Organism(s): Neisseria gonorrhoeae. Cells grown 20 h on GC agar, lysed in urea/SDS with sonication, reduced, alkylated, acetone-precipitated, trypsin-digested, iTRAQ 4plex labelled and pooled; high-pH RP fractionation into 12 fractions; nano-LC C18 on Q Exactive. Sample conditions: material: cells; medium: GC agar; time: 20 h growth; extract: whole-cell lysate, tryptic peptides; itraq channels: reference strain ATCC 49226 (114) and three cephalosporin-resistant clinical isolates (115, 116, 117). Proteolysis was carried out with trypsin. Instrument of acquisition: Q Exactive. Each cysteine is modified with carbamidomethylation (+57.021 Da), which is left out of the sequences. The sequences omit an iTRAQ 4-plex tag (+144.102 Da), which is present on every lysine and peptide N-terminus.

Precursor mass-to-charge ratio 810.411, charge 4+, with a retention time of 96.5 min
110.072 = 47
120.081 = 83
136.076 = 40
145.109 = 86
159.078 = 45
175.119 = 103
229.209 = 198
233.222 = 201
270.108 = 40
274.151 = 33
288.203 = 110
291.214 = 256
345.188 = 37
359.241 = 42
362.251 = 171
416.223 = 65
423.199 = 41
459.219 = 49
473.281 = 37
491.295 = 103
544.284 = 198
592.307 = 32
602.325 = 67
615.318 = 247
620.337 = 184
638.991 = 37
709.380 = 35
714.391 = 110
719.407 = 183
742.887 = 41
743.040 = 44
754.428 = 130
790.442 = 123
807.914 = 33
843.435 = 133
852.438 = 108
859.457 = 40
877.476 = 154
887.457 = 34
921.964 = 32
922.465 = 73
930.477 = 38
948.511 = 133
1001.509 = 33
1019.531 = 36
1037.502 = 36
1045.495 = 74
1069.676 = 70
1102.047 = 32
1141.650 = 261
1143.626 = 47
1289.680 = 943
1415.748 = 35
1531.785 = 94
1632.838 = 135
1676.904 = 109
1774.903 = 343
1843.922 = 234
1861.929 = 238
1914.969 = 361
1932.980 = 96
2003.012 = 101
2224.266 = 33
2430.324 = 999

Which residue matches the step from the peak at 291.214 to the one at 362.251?
Taking the difference yields 71.037, in agreement with alanine (A), residue mass 71.037.

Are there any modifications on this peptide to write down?
Nope.

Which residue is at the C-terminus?
Lysine [K].

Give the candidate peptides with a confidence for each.
* EAAQAVESDVKDTAASAAESAASAVEEAK - 0.99

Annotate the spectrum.
291.214 -> y1, 362.251 -> y2, 491.295 -> y3, 620.337 -> y4, 719.407 -> y5, 790.442 -> y6, 877.476 -> y7, 948.511 -> y8, 274.151 -> b1, 345.188 -> b2, 416.223 -> b3, 544.284 -> b4, 615.318 -> b5, 714.391 -> b6, 843.435 -> b7, 930.477 -> b8, 1045.495 -> b9, 1531.785 -> b12, 1632.838 -> b13, 852.438 -> b14^2, 1774.903 -> b15, 1861.929 -> b16, 1932.980 -> b17, 473.281 -> y3-H2O, 602.325 -> y4-H2O, 859.457 -> y7-H2O, 807.914 -> b13-H2O^2, 1843.922 -> b16-H2O, 922.465 -> b16-H2O^2, 1914.969 -> b17-H2O, 1102.047 -> b20-NH3^2, 159.078 -> internal AS, 145.109 -> cleaved tag

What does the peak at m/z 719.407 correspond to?
m/z 719.407: y5, the last 5 residues (VEEAK), charge 1+.